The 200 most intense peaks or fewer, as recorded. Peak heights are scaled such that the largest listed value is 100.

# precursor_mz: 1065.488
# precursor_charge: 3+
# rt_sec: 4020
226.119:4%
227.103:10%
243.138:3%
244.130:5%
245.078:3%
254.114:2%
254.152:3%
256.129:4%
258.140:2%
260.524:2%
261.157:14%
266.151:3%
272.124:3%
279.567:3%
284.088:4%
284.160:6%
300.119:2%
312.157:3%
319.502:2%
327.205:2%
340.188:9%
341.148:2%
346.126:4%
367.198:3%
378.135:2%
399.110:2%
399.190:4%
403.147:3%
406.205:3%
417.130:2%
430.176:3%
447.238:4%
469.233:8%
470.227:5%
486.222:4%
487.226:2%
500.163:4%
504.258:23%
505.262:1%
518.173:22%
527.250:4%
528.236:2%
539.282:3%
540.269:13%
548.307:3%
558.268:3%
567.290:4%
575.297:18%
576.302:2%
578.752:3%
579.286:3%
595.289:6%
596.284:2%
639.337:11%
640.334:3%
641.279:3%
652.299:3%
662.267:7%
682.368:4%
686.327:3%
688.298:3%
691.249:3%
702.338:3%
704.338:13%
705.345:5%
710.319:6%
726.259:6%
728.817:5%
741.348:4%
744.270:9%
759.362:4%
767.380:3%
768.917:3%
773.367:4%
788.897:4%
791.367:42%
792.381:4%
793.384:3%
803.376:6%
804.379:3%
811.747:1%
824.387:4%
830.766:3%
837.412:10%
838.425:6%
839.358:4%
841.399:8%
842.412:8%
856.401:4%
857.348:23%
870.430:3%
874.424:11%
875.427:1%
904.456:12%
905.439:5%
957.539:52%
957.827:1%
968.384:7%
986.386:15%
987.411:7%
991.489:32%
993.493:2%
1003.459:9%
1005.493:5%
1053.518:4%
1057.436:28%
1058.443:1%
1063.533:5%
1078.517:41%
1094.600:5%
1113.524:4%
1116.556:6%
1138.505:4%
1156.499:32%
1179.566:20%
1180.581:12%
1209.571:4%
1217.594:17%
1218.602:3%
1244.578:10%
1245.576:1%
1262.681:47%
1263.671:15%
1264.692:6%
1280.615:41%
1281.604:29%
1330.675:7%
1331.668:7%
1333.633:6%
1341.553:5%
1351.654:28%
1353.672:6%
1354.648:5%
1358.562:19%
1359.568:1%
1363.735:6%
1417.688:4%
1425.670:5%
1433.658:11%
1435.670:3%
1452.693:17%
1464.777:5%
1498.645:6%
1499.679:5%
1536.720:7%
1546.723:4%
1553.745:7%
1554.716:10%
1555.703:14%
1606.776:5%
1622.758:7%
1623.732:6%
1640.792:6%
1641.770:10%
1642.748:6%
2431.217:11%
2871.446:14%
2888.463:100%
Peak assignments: y7 (791.367), y10 (1078.517), y12 (1280.615), b11 (1156.499), y9 (991.489), b10 (1057.436), y13 (1351.654), b8 (857.348), y4 (504.258), b5 (518.173), y11 (1179.566), b13 (1358.562), y5 (575.297), y24-17(2+) (1217.594), y14 (1452.693), b9 (986.386), y2 (261.157), y6 (704.338), int PELEA (540.269), y8 (904.456), int PELEAV (639.337), int PE (227.103), b7 (744.270), int PEL (340.188), int PELE (469.233), b9-18 (968.384), y15 (1553.745), y15-17 (1536.720), y16-18 (1622.758), y16 (1640.792), y13-18 (1333.633), int PVS (284.160), b7-18 (726.259), y6 isotope (705.345), y2-17 (244.130), b3 (346.126), y3 (447.238), int VSDP (399.190), b5-18 (500.163), b11-18 (1138.505), y7-18 (773.367), int DPV (312.157), y17(2+) (870.430), y6-18 (686.327), int PELEAV isotope (640.334), y5-17 (558.268), int DE (245.078), int PVS-18 (266.151), y14-17 (1435.670), b4 (403.147), int DEGD (417.130), y5 isotope (576.302), int SDP (300.119), y4 isotope (505.262), b13 isotope (1359.568), b10 isotope (1058.443)
Leading candidate: TDEGDPELEAVSDPVSTTATTSSISEAGWNK (confidence 99%)
Mods: none | Molecular formula: C133H208N34O57 | Explained intensity: 48% | Bond coverage: 25 of 30 | Taxon: Candida albicans

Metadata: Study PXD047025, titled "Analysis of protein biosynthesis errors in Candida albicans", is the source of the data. The sample under study is from Candida albicans. Recorded for this sample: strain: T0; genotype: wild type; material: cells; medium: YPD; time: exponential phase (OD 1.0-1.5). Digestion enzyme: trypsin. Measured on Q Exactive.